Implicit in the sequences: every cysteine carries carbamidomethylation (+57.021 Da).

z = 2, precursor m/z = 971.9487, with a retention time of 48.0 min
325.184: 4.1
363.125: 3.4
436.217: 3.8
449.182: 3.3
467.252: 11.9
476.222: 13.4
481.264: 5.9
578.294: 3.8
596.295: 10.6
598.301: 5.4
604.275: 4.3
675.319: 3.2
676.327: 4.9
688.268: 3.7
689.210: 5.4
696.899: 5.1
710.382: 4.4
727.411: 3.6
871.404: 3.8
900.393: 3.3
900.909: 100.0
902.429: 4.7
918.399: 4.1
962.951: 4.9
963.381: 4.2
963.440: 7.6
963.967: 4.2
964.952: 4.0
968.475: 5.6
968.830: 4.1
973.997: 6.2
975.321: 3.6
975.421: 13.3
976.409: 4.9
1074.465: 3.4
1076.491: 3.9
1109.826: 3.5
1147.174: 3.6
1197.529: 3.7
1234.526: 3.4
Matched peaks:
mz,ion
476.222,y3
604.275,y4
675.319,y5
918.399,y7
975.421,y8
1074.465,y9
1234.526,y10
900.909,y16++
467.252,b6
596.295,b7
968.475,b10
900.393,y7-H2O
578.294,b7-H2O
962.951,precursor-H2O++
963.440,precursor-NH3++
325.184,internal PGGL
Putative IDs:
1) AAPGGLELCVGDQAQDWR - firm
PTMs: only the fixed ones
Calculated monoisotopic mass: 1941.9003 Da
Intensity explained: 66%
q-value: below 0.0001
Precursor neutral mass: 1941.883 Da
Order not fixed by the main ion series: P3-L6, D12-Q13, D16-R18

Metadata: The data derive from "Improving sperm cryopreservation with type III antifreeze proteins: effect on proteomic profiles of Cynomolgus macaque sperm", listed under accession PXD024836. Recorded for this sample: organism: Macaca fascicularis; material: sperm. Proteins were proteolysed with trypsin. MS/MS acquired on timsTOF Pro.